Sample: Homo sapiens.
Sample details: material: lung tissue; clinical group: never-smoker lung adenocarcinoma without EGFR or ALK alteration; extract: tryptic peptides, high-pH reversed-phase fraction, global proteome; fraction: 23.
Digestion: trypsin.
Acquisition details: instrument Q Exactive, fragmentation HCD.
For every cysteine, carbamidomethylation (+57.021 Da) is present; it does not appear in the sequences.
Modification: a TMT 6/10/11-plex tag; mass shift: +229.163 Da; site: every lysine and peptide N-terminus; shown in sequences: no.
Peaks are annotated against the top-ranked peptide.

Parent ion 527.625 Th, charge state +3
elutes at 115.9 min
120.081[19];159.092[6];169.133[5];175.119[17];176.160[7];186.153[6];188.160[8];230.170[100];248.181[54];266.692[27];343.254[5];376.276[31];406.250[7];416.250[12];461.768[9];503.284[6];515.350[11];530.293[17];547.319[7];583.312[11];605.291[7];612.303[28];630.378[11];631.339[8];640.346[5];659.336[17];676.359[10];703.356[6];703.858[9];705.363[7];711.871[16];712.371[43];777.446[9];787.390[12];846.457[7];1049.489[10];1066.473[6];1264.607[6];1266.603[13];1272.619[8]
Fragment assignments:
- imm F, 120.081
- imm W, 159.092
- whole tag, 230.170
- y2^2, 266.692
- y1, 376.276
- b1, 416.250
- y5^2, 461.768
- y2-NH3, 515.350
- b2, 530.293
- y7^2, 583.312
- y3-NH3, 630.378
- a3, 631.339
- b3, 659.336
- y4-NH3, 777.446
- b4, 787.390
- b6, 1049.489
Peptide call: WNEQFDRK (confident)
Molecular formula: C66[13C]8H111N17[15N]2O19 | Matched intensity: 51% | Bond coverage: 6 of 7 | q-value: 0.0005 | Source protein: Serpin B8 (SERPINB8, P50452) | Location: 171-178 | Protein's organism: Homo sapiens | Precursor neutral mass: 1579.853 Da